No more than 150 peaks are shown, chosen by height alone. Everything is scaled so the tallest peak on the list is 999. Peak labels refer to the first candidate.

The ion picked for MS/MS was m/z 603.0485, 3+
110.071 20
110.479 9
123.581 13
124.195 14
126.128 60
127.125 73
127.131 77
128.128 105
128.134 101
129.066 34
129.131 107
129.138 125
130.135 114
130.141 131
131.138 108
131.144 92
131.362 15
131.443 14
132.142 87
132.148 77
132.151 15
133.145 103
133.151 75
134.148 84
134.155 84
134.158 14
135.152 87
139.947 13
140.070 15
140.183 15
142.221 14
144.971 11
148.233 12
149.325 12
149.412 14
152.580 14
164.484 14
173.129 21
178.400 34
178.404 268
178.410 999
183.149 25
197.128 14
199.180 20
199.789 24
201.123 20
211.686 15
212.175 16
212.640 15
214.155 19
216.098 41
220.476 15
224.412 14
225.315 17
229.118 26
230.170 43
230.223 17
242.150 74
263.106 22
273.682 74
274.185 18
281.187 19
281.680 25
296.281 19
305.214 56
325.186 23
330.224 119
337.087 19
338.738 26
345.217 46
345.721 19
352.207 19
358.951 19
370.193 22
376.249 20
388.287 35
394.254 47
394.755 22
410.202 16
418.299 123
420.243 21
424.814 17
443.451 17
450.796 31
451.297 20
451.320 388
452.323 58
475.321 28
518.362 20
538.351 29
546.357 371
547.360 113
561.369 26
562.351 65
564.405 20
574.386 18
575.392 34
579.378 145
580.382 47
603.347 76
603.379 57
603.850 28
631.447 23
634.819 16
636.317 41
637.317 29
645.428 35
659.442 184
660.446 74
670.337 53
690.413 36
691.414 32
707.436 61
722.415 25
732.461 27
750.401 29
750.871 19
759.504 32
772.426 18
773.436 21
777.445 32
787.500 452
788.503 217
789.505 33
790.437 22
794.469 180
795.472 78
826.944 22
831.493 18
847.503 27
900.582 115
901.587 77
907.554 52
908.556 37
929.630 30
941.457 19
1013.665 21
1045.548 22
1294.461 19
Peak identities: 451.320 y1 +K(+304.21), 579.378 y2 +Q, 707.436 y3 +Q, 794.469 y4 +S, 907.554 y5 +L, 418.299 b1 +(+304.21)-L, 546.357 b2 +Q, 659.442 b3 +L, 787.500 b4 +Q, 900.582 b5 +I, 1013.665 b6 +L, 561.369 y2-H2O, 562.351 y2-NH3, 281.680 y2-NH3++, 690.413 y3-NH3, 777.445 y4-NH3, 518.362 a2, 631.447 a3, 759.504 a4, 173.129 int(LS-CO), 201.123 int(LS), 214.155 int(QL-CO), 216.098 int(SQ), 242.150 int(QL), 305.214 intact tag, 126.128 reporter, 127.125 reporter, 127.131 reporter, 128.128 reporter, 128.134 reporter, 129.131 reporter, 129.138 reporter, 130.135 reporter, 130.141 reporter, 131.138 reporter, 131.144 reporter, 132.142 reporter, 132.148 reporter, 132.151 reporter, 133.145 reporter, 133.151 reporter, 134.148 reporter, 134.155 reporter, 134.158 reporter, 135.152 reporter, 452.323 y1 iso1, 547.360 b2 iso1, 580.382 y2 iso1, 660.446 b3 iso1, 691.414 y3-NH3 iso1, 788.503 b4 iso1, 789.505 b4 iso2, 795.472 y4 iso1, 901.587 b5 iso1, 908.556 y5 iso1
Top hit: (+304.21)-LQLQILSQQK(+304.21) - confident, 99%
Mods: a TMTpro tag on the N-terminus and a TMTpro tag on K10; Theoretical neutral mass: 1806.1224 Da; Explained intensity: 61%; Organism: Homo sapiens; Measured neutral mass: 1806.124 Da

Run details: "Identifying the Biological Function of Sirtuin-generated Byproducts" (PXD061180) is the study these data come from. The sample originates from Homo sapiens. Digestion: trypsin. Mass spectrometer: Orbitrap Fusion Lumos. Fragmentation method: HCD.